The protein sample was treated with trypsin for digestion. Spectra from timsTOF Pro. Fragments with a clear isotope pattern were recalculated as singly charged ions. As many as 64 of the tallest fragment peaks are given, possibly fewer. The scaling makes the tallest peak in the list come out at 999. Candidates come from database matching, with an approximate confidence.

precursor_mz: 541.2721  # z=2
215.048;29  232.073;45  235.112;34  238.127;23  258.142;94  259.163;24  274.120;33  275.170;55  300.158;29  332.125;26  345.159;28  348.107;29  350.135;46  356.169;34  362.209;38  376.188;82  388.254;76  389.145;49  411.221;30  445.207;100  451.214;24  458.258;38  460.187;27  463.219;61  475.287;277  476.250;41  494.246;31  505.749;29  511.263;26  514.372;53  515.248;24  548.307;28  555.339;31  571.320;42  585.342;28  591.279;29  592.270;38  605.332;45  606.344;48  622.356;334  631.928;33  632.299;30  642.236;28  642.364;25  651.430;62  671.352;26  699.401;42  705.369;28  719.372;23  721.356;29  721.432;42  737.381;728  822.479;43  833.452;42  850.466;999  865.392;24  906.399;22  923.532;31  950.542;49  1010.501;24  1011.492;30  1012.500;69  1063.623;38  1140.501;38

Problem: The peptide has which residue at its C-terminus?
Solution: Lysine, K.

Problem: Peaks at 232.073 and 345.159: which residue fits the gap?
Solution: They sit 113.086 apart, and that matches leucine or isoleucine (L/I) (residue mass 113.084).

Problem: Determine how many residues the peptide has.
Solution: The peptide is 9 residues long.

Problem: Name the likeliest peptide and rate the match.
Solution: AC(cam)LDFSLQK
ID confidence: 0.99

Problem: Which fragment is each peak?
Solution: 232.073 = b2, 258.142 = y2-NH3, 274.120 = C(cam)L internal, 275.170 = y2, 332.125 = DFS-H2O internal, 345.159 = b3, 350.135 = DFS internal, 376.188 = LDF internal, 388.254 = y3, 389.145 = C(cam)LD internal, 458.258 = y4-NH3, 460.187 = b4, 463.219 = LDFS internal, 475.287 = y4, 476.250 = FSLQ internal, 505.749 = y8^2, 605.332 = y5-NH3, 622.356 = y5, 719.372 = y6-H2O, 737.381 = y6, 833.452 = y7-NH3, 850.466 = y7, 1010.501 = y8